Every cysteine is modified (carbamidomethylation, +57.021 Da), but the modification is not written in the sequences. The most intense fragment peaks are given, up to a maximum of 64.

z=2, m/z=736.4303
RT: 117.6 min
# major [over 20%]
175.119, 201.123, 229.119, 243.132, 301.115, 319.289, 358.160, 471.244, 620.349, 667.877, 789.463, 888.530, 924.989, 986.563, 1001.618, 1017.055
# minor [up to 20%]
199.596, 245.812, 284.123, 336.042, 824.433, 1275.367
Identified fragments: y6 = 789.463, y7 +V = 888.530, y8 +I = 1001.618, b2 +LD = 229.119, b3 +E = 358.160, b4 +I = 471.244, b8 = 986.563, a2 = 201.123, internal EI = 243.132
Possible identities:
1. LDEIIVFRPLEK [0.99]
Mods: none | Calculated monoisotopic mass: 1470.8446 Da | Mass error: +1.0 ppm | Intensity explained: 60% | Protein match: ATP-dependent Clp protease (clpC, O67325) | Residues: 697-708 | Species: Aquifex aeolicus | Stretches of unproven order: L1-D2, F7-R8, P9-K12

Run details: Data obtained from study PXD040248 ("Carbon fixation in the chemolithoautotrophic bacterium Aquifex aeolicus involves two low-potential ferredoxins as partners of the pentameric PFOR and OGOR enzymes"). The sample comes from Aquifex aeolicus. Experimental condition: strain: VF5; material: cells; medium: SME mineral medium with H2/CO2 and thiosulfate; time: late exponential phase; extract: soluble fraction. Digestion: trypsin. Spectra were recorded on Q Exactive using HCD fragmentation.